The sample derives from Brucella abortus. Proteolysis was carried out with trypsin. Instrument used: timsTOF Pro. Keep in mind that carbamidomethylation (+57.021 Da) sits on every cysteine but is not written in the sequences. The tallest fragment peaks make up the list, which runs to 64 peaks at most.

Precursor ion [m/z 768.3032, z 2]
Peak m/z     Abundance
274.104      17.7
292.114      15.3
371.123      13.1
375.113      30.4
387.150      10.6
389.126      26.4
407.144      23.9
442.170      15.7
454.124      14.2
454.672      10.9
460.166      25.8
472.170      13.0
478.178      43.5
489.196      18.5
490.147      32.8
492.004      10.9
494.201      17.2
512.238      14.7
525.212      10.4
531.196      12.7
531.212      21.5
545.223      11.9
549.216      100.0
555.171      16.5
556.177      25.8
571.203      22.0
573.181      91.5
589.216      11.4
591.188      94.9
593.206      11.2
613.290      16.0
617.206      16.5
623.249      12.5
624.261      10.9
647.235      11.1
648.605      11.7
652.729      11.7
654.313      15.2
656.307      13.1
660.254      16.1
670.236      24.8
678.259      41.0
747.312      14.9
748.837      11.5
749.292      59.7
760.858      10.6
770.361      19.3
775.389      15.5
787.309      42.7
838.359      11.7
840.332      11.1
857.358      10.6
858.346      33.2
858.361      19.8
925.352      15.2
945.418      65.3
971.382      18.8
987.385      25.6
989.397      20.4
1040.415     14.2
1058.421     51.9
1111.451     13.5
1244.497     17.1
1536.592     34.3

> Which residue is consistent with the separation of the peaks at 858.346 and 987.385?
The spacing of 129.039 matches glutamate (E), whose residue mass is 129.043.

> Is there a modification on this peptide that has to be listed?
No modifications to list.

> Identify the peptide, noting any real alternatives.
DSGDDTPVAEAADSDA (prob. 0.99)

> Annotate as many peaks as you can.
y3-H2O+ 274.104
y3+ 292.114
b4+ 375.113
int(EAAD) 387.150
y4-H2O+ 389.126
y4+ 407.144
y5-H2O+ 460.166
y5+ 478.178
b5+ 490.147
y6-H2O+ 531.212
y6+ 549.216
b6-H2O+ 573.181
b6+ 591.188
y7-H2O+ 660.254
b7-H2O+ 670.236
y7+ 678.259
y8+ 749.292
b8+ 787.309
b9-H2O+ 840.332
b9+ 858.346
y10+ 945.418
b10+ 987.385
b11-H2O+ 1040.415
b11+ 1058.421
b12-H2O+ 1111.451
b13+ 1244.497